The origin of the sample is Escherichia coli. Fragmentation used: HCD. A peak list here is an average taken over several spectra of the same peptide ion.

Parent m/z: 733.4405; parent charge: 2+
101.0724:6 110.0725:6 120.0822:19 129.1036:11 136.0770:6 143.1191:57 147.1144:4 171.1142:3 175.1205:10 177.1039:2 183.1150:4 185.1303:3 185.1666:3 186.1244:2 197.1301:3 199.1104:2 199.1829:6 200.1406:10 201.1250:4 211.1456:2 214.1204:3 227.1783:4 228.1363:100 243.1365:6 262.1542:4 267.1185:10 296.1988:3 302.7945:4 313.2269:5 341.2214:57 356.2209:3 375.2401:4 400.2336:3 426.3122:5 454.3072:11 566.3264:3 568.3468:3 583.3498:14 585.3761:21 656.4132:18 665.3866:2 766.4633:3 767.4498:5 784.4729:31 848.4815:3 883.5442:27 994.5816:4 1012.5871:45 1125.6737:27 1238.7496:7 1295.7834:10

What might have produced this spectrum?
- (+57.02)-LGLIEVQAPILSR [99%]

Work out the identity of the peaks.
b2 = 228.14 | a1 = 143.12 | b3 = 341.22 | y9 = 1012.59 | y7 = 784.47 | y10 = 1125.67 | y8 = 883.54 | y5 = 585.38 | y6 = 656.41 | b5 = 583.35 | b4 = 454.31 | a2 = 200.14 | y1 = 175.12 | y12 = 1295.78 | y11 = 1238.75 | internal LI-CO = 199.18 | internal IE = 243.14 | Imm-Q = 101.07 | a3 = 313.23 | a4 = 426.31 | y7-NH3 = 767.45 | internal LS-H2O = 183.12 | internal LI = 227.18 | y9-H2O = 994.58 | y2 = 262.15 | internal LS = 201.13 | y3 = 375.24 | y7-H2O = 766.46 | internal LIE = 356.22 | b1 = 171.11 | y5-NH3 = 568.35 | internal PI = 211.15

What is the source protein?
Aspartate--ammonia ligase (asnA, P00963), residues 27 to 39.